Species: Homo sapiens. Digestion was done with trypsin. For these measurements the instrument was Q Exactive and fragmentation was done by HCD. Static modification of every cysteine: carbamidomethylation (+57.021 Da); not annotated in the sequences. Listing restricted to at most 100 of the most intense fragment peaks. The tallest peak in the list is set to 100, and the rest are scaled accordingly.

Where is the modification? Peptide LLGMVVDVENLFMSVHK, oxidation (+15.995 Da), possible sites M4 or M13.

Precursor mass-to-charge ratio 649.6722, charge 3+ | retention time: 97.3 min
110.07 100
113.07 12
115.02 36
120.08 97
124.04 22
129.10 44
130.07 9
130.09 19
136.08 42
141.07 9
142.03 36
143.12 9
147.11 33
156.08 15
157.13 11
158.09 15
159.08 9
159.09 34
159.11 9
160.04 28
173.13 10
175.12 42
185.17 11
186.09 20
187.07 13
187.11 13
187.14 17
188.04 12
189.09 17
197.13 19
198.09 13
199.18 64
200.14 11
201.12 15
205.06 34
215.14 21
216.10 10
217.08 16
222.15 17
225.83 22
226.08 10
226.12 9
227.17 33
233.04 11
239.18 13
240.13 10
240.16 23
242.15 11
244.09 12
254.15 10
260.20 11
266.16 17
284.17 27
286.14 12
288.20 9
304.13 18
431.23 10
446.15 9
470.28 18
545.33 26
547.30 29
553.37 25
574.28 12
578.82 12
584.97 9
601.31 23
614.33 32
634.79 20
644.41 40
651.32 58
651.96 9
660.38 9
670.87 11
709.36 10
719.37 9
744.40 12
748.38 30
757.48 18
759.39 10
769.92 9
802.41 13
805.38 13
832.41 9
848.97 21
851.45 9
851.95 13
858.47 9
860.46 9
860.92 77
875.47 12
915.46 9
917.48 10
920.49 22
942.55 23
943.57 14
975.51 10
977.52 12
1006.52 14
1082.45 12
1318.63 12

The site is M4, and the peptide is written LLGM[Oxidation]VVDVENLFMSVHK. It is M4, and not M13, that fits b7 at 744.40, y6 at 748.38 and y11 at 1318.63.

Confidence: 0.99
Annotated peaks: 147.11: y1, 601.31: y5, 748.38: y6, 975.51: y8, 1318.63: y11, 709.36: y12^2+, 832.41: y14^2+, 860.92: y15^2+, 574.28: y15^3+, 227.17: b2, 431.23: b4, 744.40: b7, 129.10: y1-18, 130.09: y1-17, 266.16: y2-18, 651.32: y11-17^2+, 199.18: a2, 304.13: GM[Oxidation]V internal, 110.07: imm. H, 120.08: imm. F